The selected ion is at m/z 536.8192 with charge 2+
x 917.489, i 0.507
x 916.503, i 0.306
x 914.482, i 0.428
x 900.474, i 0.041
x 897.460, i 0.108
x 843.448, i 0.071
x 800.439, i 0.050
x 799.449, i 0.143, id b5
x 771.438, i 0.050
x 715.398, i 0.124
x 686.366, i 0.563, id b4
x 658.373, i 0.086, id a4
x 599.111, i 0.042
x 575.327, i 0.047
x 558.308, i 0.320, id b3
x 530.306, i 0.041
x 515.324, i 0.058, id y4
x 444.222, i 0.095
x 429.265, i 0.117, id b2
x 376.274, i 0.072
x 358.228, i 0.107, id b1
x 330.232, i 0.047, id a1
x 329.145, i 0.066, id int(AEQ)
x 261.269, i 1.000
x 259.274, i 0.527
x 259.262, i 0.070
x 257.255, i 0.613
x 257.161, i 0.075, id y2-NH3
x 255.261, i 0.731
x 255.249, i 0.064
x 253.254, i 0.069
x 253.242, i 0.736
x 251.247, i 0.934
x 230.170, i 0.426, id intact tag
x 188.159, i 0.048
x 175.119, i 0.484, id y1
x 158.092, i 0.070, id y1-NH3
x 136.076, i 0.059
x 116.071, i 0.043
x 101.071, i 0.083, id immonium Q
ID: [TMT6plex]-QAEQIVR (high)
Modifications: a TMT 6/10/11-plex tag on the N-terminus
Molecular formula: C43[13C]4H82N13[15N]O14
Calculated mass: 1071.6239 Da
Mass error: -0.1 ppm
Bond coverage: 6 of 6
Neutral mass: 1071.624 Da
Order taken from the database: none

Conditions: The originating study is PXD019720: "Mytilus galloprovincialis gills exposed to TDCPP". The analysed material came from Mytilus galloprovincialis. Recorded for this sample: run type: fraction series; material: gills; mixed conditions: control, solvent control (acetone) and TDCPP 10 µg/L at 7 and 28 days; extract: high pH reversed-phase peptide fraction; fraction: fraction 2. Enzyme: trypsin. Instrument of acquisition: LTQ Orbitrap Elite.